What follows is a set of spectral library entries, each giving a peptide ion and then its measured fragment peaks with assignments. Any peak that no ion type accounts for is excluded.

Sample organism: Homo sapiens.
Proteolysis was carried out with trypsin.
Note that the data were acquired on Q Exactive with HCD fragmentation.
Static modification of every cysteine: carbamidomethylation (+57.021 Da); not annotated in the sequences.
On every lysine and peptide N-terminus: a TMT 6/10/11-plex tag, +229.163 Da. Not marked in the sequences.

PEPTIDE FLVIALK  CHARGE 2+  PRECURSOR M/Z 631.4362
886.605[4.1][b6]  885.636[14.7][y6]  773.511[21.8][b5]  772.552[15.2][y5]  702.476[33.4][b4]  673.481[33.5][y4]  589.391[48.1][b3]  560.397[34.3][y3]  490.323[52.4][b2]  489.361[24.2][y2]
462.328[7.6][a2]  443.317[2.3][y6²⁺]  377.239[47.3][b1]  376.276[54.4][y1]  349.243[17.5][a1]  284.196[1.8][int. VIA]  230.170[100.0][tag ion]  213.160[1.9][int. LV]  185.165[3.8][int. LV-CO]  120.081[15.3][imm F]
ID confidence: 99%

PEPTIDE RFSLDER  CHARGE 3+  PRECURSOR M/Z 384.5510
716.426[2.2][b4-NH3]  620.372[2.8][b3]  619.305[6.7][y5]  603.343[30.0][b3-NH3]  532.272[3.8][y4]  516.312[17.1][b2-NH3]  424.745[51.2][b5²⁺]  419.188[26.0][y3]  367.229[4.1][b4²⁺]  310.689[8.7][b3²⁺]
304.161[100.0][y2]  287.135[11.3][y2-NH3]  286.151[2.8][y2-H2O]  245.077[5.3][int. DE]  230.170[15.8][tag ion]  217.082[3.0][int. DE-CO]  201.124[2.0][int. SL]  193.639[13.1][b1²⁺]  175.119[43.9][y1]  173.129[3.5][int. SL-CO]
158.092[7.7][y1-NH3]  120.081[24.4][imm F]
ID confidence: 99%

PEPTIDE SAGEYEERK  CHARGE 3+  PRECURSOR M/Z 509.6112
936.498[2.0][y5-NH3]  866.409[18.5][b6]  838.415[6.8][a6]  773.435[8.8][y4-NH3]  737.365[14.9][b5]  709.371[6.8][a5]  644.394[14.1][y3-NH3]  605.819[1.9][y8²⁺]  574.304[66.7][b4]  546.308[15.1][a4]
532.375[1.9][y2]  515.350[9.5][y2-NH3]  477.268[17.0][y5²⁺]  445.260[20.1][b3]  388.239[8.9][b2]  376.276[42.7][y1]  360.244[3.1][a2]  331.213[47.3][y3²⁺]  317.202[11.9][b1]  289.207[2.8][a1]
266.691[16.6][y2²⁺]  258.178[3.6][y2-NH3²⁺]  230.170[100.0][tag ion]  136.076[35.0][imm Y]
ID confidence: 99%

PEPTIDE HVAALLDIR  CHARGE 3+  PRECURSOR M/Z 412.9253
771.471[5.0][y7]  721.459[2.0][b5]  700.435[8.6][y6]  629.398[9.1][y5]  608.372[21.9][b4]  580.378[2.0][a4]  537.335[21.4][b3]  516.314[9.4][y4]  466.298[21.9][b2]  438.303[3.6][a2]
403.229[9.2][y3]  386.203[3.8][y3-NH3]  367.229[99.3][b1]  339.234[16.2][a1]  304.689[6.9][b4²⁺]  288.203[100.0][y2]  271.177[9.1][y2-NH3]  270.192[1.0][y2-H2O]  269.171[15.5][b3²⁺]  256.166[1.4][int. AAL]
233.652[12.8][b2²⁺]  230.170[34.7][tag ion]  229.117[3.4][int. LD]  201.124[7.3][int. LD-CO]  185.128[3.6][int. AL]  184.118[7.3][b1²⁺]  175.119[24.9][y1]  158.092[4.4][y1-NH3]  157.133[3.9][int. AL-CO]
ID confidence: 99%

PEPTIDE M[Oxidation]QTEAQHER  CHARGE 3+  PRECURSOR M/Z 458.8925
769.357[17.6][y6]  751.350[20.1][y6-H2O]  742.396[17.2][b5-CH4SO]  735.354[15.6][b4]  671.353[70.9][b4-CH4SO]  640.317[100.0][y5]  588.302[12.9][b3-H2O]  569.280[59.7][y4]  552.252[36.2][y4-NH3]  551.270[16.4][y4-H2O]
542.315[32.3][b3-CH4SO]  505.266[18.6][b2]  490.732[9.0][y8-H2O²⁺]  441.266[43.5][b2-CH4SO]  441.220[99.0][y3]  424.194[12.3][y3-NH3]  377.206[44.6][b1]  376.178[8.7][y6-H2O²⁺]  304.162[59.1][y2]  276.629[19.8][y4-NH3²⁺]
230.170[67.6][tag ion]  221.114[32.3][y3²⁺]  175.119[92.4][y1]  158.093[6.0][y1-NH3]
ID confidence: 99%